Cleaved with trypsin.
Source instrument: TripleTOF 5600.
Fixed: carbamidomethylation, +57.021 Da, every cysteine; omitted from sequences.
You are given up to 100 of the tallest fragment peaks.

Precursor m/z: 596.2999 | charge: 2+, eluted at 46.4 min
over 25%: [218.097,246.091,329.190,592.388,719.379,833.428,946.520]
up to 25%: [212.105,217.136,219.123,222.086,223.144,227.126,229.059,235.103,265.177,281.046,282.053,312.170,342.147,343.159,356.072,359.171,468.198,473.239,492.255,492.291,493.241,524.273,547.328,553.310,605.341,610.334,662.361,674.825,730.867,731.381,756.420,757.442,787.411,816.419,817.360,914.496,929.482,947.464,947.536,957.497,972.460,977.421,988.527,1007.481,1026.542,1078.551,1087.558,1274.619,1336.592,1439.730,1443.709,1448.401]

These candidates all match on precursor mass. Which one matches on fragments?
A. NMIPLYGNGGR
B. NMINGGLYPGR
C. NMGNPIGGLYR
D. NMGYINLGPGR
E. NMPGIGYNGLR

Answer: B (NMINGGLYPGR). b and y ion matches: 4 for A, 9 for B, 2 for C, 3 for D and 2 for E.

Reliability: very high
Assigned peaks: 218.10: a2 | 246.09: b2 | 312.17: y3-NH3 | 329.19: y3 | 342.15: b3-NH3 | 359.17: b3 | 492.26: y4 | 605.34: y5 | 662.36: y6 | 719.38: y7 | 833.43: y8 | 929.48: y9-NH3 | 946.52: y9